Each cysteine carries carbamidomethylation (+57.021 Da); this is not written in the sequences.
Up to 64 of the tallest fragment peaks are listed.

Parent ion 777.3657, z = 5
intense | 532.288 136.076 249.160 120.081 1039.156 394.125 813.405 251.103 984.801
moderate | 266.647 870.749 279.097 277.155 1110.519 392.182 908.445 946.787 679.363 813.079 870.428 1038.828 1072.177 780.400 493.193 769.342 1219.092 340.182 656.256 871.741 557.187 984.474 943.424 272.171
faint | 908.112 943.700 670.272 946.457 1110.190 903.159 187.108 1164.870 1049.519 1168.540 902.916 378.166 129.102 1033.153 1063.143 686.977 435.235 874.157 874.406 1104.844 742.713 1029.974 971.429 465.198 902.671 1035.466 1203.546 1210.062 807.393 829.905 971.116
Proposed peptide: IYDYDVYNDLGDPDKGENHARPVLGGNDTFPYPR, 0.90
Mods: none
Elemental formula: C173H248N46O57
Monoisotopic mass: 3881.7921 Da
Intensity explained: 69%
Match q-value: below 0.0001
Precursor neutral mass: 3881.792 Da
Fragment ions:
120.081 immonium F
136.076 immonium Y
249.160 a2
251.103 int. YD-CO
266.647 y4++
272.171 y2
277.155 b2
279.097 int. YD
340.182 y5++
378.166 int. YDV
392.182 b3
394.125 int. DYD
435.235 y3
493.193 int. DYDV
532.288 y4
557.187 int. YDYD
670.272 b5
679.363 y5
769.342 b6
780.400 y6
813.079 y22+++
870.428 y24+++
908.112 y25+++
908.445 y25+++ isotope
946.457 y26+++
946.787 y26+++ isotope
984.474 y27+++
1038.828 y28+++
1110.190 y30+++
1110.519 y30+++ isotope

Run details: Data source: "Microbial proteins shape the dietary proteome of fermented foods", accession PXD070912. Conditions of this sample: material: tempeh; extract: SDS lysate, S-Trap tryptic peptides. Protein digestion was performed with trypsin. Instrument: Orbitrap Exploris 480; fragmentation: HCD.